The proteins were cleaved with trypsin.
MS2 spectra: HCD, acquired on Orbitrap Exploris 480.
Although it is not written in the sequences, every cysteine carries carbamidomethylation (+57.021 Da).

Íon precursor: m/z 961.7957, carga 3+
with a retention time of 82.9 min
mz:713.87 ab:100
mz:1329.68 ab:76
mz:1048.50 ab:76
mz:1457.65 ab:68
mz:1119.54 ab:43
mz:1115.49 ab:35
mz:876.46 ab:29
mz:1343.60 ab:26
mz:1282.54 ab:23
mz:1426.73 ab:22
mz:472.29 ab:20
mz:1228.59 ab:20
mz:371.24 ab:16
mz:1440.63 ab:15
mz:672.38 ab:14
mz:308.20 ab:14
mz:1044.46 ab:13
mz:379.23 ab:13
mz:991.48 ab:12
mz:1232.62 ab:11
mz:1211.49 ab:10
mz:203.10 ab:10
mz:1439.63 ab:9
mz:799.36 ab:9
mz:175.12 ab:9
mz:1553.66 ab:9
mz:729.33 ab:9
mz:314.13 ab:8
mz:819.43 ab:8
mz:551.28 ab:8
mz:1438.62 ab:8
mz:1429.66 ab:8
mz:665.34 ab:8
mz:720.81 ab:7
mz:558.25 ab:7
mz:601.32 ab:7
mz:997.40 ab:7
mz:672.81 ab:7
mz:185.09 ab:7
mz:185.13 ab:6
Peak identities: y1 +R 175.12 | y3 +PV 371.24 | y4 +T 472.29 | y7 +FAE 819.43 | y8 +G 876.46 | y9 +D 991.48 | y10 +G 1048.50 | y11 +A 1119.54 | y12 +L 1232.62 | y13 +P 1329.68 | y13^2 665.34 | y14 +P 1426.73 | y14^2 713.87 | b2 +TT 203.10 | b8 799.36 | b11 +SSA 1044.46 | b12 +A 1115.49 | b12^2 558.25 | b13 +I 1228.59 | b14 +D 1343.60 | b15 +N 1457.65 | b15^2 729.33 | b2-H2O 185.09 | b3-H2O 314.13 | b15-H2O 1439.63 | b15-NH3 1440.63 | b15-NH3^2 720.81 | int. AI 185.13 | int. PPL 308.20 | int. PPLA 379.23 | int. PPLAGD 551.28
Candidates: {"TTETSAAHSSAAIDNPPLAGDGFAETPVR": 0.99}
Modifications: none; Theoretical neutral mass: 2882.3682 Da; Mass error: -1.0 ppm; Bond coverage: 17 of 28; Protein: Transmembrane teichuronic acid biosynthesis protein (RL4591, Q1MAG4); Taxon: Rhizobium johnstonii; Neutral mass: 2882.365 Da; Order not fixed by the main ion series: E3-H8, S9-A11, F23-E25, P27-V28